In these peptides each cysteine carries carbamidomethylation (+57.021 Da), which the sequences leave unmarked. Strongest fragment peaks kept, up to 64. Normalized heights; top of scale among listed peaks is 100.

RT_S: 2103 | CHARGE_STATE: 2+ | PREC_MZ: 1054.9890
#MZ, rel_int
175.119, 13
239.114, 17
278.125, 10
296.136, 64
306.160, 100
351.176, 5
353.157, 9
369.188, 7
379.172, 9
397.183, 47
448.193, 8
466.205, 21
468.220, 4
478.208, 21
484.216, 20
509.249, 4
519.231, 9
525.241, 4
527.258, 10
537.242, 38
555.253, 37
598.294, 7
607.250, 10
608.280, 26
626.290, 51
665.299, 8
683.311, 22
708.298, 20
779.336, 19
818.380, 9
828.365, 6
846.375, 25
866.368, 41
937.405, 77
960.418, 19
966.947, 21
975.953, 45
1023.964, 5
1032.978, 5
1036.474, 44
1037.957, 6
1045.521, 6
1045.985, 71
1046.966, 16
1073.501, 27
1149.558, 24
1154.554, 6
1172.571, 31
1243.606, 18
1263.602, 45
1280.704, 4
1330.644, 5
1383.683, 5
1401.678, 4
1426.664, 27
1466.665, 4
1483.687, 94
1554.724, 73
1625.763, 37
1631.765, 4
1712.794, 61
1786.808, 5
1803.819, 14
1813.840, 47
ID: TGHTSAAGYNLVASATEGDMR
Reliability: very strong, 99%
Elemental formula: C86H137N27O33S
Mass error: +2.0 ppm
Organism: Photorhabdus laumondii
Precursor neutral mass: 2107.963 Da
Residues the ladder does not order: T1-G2, G18-D19
Fragment ions: 175.119 [y1 +R] | 306.160 [y2 +M] | 478.208 [y4 +GD] | 607.250 [y5 +E] | 708.298 [y6 +T] | 779.336 [y7 +A] | 866.368 [y8 +S] | 937.405 [y9 +A] | 1036.474 [y10 +V] | 1149.558 [y11 +L] | 1263.602 [y12 +N] | 1426.664 [y13 +Y] | 1483.687 [y14 +G] | 1554.724 [y15 +A] | 1625.763 [y16 +A] | 1712.794 [y17 +S] | 1813.840 [y18 +T] | 975.953 [y19 2+ +H] | 296.136 [b3 +TGH] | 397.183 [b4 +T] | 484.216 [b5 +S] | 555.253 [b6 +A] | 626.290 [b7 +A] | 683.311 [b8 +G] | 846.375 [b9 +Y] | 960.418 [b10 +N] | 1073.501 [b11 +L] | 1172.571 [b12 +V] | 1243.606 [b13 +A] | 1330.644 [b14 +S] | 1401.678 [b15 +A] | 1631.765 [b17 +TE] | 1803.819 [b19 +GD] | 1466.665 [y14-NH3] | 966.947 [y19-H2O 2+] | 278.125 [b3-H2O] | 379.172 [b4-H2O] | 466.205 [b5-H2O] | 608.280 [b7-H2O] | 665.299 [b8-H2O] | 828.365 [b9-H2O] | 1154.554 [b12-H2O] | 369.188 [a4] | 527.258 [a6] | 598.294 [a7] | 818.380 [a9] | 1045.521 [a11] | 1045.985 [parent-H2O 2+] | 239.114 [int HT]

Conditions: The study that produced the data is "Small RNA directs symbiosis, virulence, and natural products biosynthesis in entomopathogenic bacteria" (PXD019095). Sample: Photorhabdus laumondii. The proteins underwent trypsin digestion. Acquisition instrument: Q Exactive.